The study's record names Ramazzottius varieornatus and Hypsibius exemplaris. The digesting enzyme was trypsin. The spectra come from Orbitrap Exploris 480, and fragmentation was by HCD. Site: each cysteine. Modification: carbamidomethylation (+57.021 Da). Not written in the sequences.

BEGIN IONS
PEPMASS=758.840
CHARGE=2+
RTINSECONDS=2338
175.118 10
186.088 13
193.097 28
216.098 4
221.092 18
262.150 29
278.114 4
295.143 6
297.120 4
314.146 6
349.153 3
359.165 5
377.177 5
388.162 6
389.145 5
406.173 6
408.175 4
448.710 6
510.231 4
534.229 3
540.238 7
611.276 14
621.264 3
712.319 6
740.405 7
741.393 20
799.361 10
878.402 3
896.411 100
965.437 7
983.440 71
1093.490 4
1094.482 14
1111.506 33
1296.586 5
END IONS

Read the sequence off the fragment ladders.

The precursor m/z of 758.840 at charge 2+ translates to a neutral mass of 1515.665 Da.

y series from the C-terminal end, starting value H2O + H+ (19.018):
y1 175.118: +156.100 = R
y2 262.150: +87.032 = S
y3 377.177: +115.027 = D
y4 540.238: +163.061 = Y
y5 611.276: +71.038 = A
y6 712.319: +101.043 = T
y7 799.361: +87.042 = S
y8 896.411: +97.050 = P
y9 983.440: +87.029 = S
y10 1111.506: +128.066 = Q
y12 1296.586: +185.080 = possibly A + N, or G + Q
The gap from the last y ion to the whole peptide (MH+) is 220.09, which corresponds to possibly G + Y

b series | from N-terminus | start H+ (1.007):
b2 221.092: +220.085 = possibly G + Y
b3 278.114: +57.022 = G
b4 406.173: +128.059 = Q
b5 534.229: +128.056 = Q
b6 621.264: +87.035 = S

Partial sequence: <gap 220.085>GQQSPSTAYDSR.

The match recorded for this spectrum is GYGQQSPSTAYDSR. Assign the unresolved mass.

220.085 Da is GY, whose residues add up to 220.085.
Peptide mass: 1515.659 Da (calculated).

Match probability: 99%
Assigned peaks:
* 175.118 = y1+
* 186.088 = int GQ
* 193.097 = a2+
* 216.098 = int QS
* 221.092 = b2+
* 262.150 = y2+
* 278.114 = b3+
* 314.146 = int GQQ
* 349.153 = int YGQ
* 359.165 = y3-H2O+
* 377.177 = y3+
* 388.162 = b4-H2O+
* 389.145 = b4-NH3+
* 406.173 = b4+
* 448.710 = y8++
* 534.229 = b5+
* 540.238 = y4+
* 611.276 = y5+
* 621.264 = b6+
* 712.319 = y6+
* 799.361 = y7+
* 878.402 = y8-H2O+
* 896.411 = y8+
* 965.437 = y9-H2O+
* 983.440 = y9+
* 1093.490 = y10-H2O+
* 1094.482 = y10-NH3+
* 1111.506 = y10+
* 1296.586 = y12+